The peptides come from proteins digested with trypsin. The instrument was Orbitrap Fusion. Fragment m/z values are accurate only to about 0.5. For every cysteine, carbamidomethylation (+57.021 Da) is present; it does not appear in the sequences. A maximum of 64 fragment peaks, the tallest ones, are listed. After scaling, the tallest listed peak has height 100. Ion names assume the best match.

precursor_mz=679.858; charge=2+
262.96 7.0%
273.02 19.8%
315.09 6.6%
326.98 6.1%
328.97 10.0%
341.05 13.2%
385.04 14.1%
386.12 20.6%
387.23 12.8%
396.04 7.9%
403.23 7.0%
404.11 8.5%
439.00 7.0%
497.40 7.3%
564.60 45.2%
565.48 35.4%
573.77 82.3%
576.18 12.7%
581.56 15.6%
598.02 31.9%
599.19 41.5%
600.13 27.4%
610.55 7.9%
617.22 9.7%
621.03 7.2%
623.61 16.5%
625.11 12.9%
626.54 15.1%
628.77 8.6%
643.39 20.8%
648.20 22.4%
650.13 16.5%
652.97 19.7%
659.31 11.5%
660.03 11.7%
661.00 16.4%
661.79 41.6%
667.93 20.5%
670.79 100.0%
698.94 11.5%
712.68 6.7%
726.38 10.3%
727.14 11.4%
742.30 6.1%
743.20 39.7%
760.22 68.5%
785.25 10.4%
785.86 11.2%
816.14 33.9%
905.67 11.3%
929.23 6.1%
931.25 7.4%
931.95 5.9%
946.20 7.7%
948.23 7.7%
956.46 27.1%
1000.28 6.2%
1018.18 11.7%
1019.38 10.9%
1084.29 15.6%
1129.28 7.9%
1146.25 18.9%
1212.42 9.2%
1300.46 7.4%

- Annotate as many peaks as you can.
  403.23 y3 +QQK
599.19 y5 +PV
727.14 y6 +Q
1018.18 y9 +M[Oxidation]SG
1146.25 y10 +Q
573.77 y10^2+
341.05 b3 +LVQ
760.22 b7
956.46 b9 +PV
1084.29 b10 +Q
1212.42 b11 +Q
385.04 y3-H2O
386.12 y3-NH3
1000.28 y9-H2O
1129.28 y10-NH3
742.30 b7-H2O
743.20 b7-NH3
670.79 p-H2O^2+

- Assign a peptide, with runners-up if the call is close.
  {"LVQM[Oxidation]SGQPVQQK": "99%"}

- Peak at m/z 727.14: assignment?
  The identity of the m/z 727.14 peak is y6: the last 6 residues (QPVQQK), charge 1+.